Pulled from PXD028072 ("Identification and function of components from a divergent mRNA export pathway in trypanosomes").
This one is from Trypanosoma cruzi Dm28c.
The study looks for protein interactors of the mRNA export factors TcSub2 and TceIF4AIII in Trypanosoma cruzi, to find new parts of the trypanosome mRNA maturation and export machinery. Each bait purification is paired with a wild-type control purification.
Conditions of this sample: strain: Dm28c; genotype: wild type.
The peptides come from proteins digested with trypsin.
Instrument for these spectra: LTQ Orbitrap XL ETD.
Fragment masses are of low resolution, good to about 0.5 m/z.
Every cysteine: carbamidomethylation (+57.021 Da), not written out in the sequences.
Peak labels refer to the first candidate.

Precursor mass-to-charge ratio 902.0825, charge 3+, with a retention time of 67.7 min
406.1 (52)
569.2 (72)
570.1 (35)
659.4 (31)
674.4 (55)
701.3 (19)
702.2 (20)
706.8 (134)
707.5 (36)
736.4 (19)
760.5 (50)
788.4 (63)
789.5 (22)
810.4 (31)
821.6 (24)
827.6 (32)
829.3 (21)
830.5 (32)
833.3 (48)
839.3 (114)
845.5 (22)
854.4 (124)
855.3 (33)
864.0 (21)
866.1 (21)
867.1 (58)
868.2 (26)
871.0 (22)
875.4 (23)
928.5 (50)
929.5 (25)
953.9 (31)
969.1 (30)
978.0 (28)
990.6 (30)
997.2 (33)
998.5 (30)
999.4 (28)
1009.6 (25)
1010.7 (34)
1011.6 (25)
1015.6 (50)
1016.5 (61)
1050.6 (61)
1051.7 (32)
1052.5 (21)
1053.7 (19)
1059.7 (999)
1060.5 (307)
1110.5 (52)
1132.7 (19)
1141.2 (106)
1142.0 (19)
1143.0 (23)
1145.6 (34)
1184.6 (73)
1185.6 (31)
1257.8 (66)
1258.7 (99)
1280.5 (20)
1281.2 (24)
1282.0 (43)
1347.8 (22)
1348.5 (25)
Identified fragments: 845.5 (y14++), 1059.7 (y18++), 706.8 (y18+++), 1141.2 (y19++), 1184.6 (y20++), 839.3 (y21+++), 928.5 (b7), 1015.6 (b8), 406.1 (b3-H2O), 1110.5 (b9-H2O), 929.5 (b7 isotope)
Interpretation: [+42.0106]-M[+15.9949]FSYPPFSLTKPM[+15.9949]YDTDTYIGR
Est. probability: 0.90
Mods: acetylation on the N-terminus, oxidation on M1 and oxidation on M13
Elemental formula: C124H178N26O38S2
Monoisotopic mass: 2703.2237 Da
Precursor error: +0.7 ppm
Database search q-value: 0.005
Protein: Tricarboxylate carrier (TCDM_06214, V5BCG0)
Species: Trypanosoma cruzi
Precursor neutral mass: 2703.226 Da
Order not shown by the fragments: P5-F7, L9-R22